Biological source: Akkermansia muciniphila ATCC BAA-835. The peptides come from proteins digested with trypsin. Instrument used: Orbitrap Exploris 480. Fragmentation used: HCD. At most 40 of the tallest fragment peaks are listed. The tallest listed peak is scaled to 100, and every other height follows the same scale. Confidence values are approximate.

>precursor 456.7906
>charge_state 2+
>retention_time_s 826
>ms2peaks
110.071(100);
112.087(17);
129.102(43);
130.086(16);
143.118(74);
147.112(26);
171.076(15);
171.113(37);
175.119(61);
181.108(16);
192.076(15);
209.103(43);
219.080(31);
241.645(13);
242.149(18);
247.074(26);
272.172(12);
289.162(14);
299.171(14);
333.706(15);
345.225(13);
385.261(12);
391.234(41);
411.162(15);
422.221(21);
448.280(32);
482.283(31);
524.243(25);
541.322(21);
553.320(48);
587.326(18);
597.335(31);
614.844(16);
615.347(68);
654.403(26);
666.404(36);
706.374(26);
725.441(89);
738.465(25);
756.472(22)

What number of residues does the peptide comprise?
A total of 8 residues.

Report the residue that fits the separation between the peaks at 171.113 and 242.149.
A difference of 71.036 is observed; it matches alanine (A), residue mass 71.037.

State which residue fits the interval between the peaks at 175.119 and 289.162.
The gap equals 114.043 and corresponds to asparagine (N), which has a residue mass of 114.043.

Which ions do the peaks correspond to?
mz,ion
175.119,y1
289.162,y2
171.113,b2
242.149,b3
738.465,b7
541.322,y4-NH3
654.403,y5-NH3
725.441,y6-NH3
143.118,a2
448.280,precursor-NH3++
112.087,immonium R-NH3

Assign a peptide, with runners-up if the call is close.
AVAIRLNR - near certain

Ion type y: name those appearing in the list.
y1 and y2.

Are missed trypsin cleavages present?
No cut occurred after R5, so the count is 1.